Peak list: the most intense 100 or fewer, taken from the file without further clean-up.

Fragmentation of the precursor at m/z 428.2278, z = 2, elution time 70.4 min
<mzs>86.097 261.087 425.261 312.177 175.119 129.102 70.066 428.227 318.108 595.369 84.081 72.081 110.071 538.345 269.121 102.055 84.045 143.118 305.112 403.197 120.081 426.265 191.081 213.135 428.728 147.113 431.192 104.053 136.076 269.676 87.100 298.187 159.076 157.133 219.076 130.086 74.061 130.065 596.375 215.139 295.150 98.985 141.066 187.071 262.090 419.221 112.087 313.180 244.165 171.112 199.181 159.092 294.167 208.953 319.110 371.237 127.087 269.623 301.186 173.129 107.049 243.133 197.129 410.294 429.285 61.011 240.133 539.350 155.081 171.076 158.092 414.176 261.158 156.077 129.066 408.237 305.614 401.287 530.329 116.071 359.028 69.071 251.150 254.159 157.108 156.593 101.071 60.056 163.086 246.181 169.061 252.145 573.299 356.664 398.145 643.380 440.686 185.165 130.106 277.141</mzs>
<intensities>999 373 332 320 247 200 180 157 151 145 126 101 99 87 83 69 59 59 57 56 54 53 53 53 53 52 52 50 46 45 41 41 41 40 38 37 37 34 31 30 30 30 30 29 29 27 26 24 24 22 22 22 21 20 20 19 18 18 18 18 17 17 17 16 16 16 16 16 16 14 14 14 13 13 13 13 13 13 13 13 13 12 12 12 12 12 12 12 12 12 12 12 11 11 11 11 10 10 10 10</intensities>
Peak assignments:
Imm-E-H2O	84.045
Imm-L/I	86.097
Imm-L/I iso1	87.100
a1	102.055
Imm-M	104.053
Imm-H	110.071
Imm-R-NH3	112.087
int. LG-CO	143.118
y1-H2O	157.108
y1-NH3	158.092
int. LG	171.112
y1	175.119
a2	215.139
b2	243.133
int. LH	251.150
y2-H2O	294.167
y2-NH3	295.150
y2	312.177
y2 iso1	313.180
a4	403.197
y3-NH3	408.237
precursor-H2O²⁺	419.221
y3	425.261
y3 iso1	426.265
precursor²⁺	428.227
precursor²⁺ iso1	428.728
b4	431.192
Best candidate: ELGMLHR [0.30]; or ELGMHLR [0.20]; or something unlisted [0.50]
Two adjacent residues could be the other way round.
Observed mass: 854.441 Da

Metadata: The study's record names Homo sapiens and Mus musculus. Digested with trypsin. The instrument used was Q Exactive.